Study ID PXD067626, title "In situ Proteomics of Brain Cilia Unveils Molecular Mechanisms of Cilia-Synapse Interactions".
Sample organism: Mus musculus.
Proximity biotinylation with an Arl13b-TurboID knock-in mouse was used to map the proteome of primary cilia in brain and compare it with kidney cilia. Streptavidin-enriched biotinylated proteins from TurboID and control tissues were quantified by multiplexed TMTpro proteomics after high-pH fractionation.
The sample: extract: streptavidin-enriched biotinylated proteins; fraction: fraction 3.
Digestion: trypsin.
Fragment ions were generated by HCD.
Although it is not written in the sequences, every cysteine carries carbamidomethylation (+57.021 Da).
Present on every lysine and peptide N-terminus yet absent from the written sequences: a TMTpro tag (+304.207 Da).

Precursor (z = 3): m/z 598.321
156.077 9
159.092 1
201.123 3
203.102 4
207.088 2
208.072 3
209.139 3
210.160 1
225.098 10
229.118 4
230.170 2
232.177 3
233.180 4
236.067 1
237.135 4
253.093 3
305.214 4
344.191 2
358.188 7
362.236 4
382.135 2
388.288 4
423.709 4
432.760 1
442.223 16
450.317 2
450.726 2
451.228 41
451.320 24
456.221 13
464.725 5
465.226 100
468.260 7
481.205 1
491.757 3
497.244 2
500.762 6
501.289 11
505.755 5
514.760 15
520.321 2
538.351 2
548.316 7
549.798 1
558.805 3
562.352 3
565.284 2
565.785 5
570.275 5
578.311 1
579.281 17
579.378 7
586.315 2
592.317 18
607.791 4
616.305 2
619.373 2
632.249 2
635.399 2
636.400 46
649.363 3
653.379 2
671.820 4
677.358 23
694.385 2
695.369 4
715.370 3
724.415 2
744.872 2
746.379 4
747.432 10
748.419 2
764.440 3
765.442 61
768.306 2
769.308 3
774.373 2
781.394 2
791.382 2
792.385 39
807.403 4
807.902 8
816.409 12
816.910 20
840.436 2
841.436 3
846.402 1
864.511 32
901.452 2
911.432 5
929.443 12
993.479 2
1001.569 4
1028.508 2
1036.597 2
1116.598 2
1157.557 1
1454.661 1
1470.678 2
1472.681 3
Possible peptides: {"GWEN[+0.9840]HVEGQK": 0.99}
Modified residues: deamidation on N4; Source protein: Cytoplasmic dynein 1 heavy chain 1 (Dync1h1, Q9JHU4); Location: 670-679; Measured neutral mass: 1791.941 Da; Order taken from the database: none
Peak labels:
451.320 → y1
579.378 → y2
636.400 → y3
765.442 → y4
864.511 → y5
432.760 → y5++
1001.569 → y6
501.289 → y6++
1116.598 → y7
558.805 → y7++
362.236 → b1
548.316 → b2
677.358 → b3
792.385 → b4
929.443 → b5
465.226 → b5++
1028.508 → b6
514.760 → b6++
1157.557 → b7
579.281 → b7++
607.791 → b8++
671.820 → b9++
562.352 → y2-NH3
619.373 → y3-NH3
747.432 → y4-H2O
748.419 → y4-NH3
549.798 → y7-H2O++
774.373 → b4-H2O
911.432 → b5-H2O
456.221 → b5-H2O++
505.755 → b6-H2O++
570.275 → b7-H2O++
520.321 → a2
649.363 → a3
901.452 → a5
592.317 → precursor-H2O+++
201.123 → int. VE-CO
209.139 → int. HV-CO
225.098 → int. N[+0.9840]H-CO
229.118 → int. VE
237.135 → int. HV
253.093 → int. N[+0.9840]H
382.135 → int. EN[+0.9840]H
481.205 → int. EN[+0.9840]HV
159.092 → immonium W
305.214 → tag ion